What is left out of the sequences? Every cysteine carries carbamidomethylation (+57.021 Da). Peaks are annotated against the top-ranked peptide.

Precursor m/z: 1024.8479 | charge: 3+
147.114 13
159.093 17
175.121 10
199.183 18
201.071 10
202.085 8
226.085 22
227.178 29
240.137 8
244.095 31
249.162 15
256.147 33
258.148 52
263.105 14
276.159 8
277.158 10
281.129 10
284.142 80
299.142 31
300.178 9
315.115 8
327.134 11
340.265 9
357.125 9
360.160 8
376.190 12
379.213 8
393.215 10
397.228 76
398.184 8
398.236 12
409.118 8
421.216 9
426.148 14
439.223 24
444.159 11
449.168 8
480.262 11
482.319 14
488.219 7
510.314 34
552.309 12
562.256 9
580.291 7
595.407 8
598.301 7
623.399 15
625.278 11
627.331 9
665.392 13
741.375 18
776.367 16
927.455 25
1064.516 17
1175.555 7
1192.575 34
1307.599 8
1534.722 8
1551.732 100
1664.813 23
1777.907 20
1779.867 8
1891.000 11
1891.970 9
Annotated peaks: y1 175.121; y3 379.213; y4 480.262; y5 627.331; y6 741.375; y7 927.455; y8 1064.516; y9 1192.575; y10 1307.599; y12 1551.732; y12 2+ 776.367; y13 1664.813; y14 1777.907; y15 1891.000; b3 258.148; b4 421.216; y9-NH3 1175.555; b3-H2O 240.137; a4 393.215; SNP-H2O internal 281.129; SNP internal 299.142; LIL internal 340.265; PFD internal 360.160; PWL internal 397.228; NPW internal 398.184; PFDQ internal 488.219; PWLI internal 510.314; PWLIL internal 623.399; PFDQH internal 625.278; imm W 159.093; PWL internal isotope 398.236
Candidates, best first:
- SGIYYSNPWLILLPFDQHWNFTGFR as its M+1 isotope - toss-up
- SGIYYSN(+0.98)PWLILLPFDQHWNFTGFR - long shot
A deamidated peptide is hard to tell from a heavier isotope of the unmodified one.
Measured neutral mass: 3071.522 Da (M+1 peak)

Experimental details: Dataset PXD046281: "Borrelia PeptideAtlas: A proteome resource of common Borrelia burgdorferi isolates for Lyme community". The origin of the sample is Borreliella burgdorferi. Conditions of this sample: strain: B31; time: stationary phase; method: Q Exactive.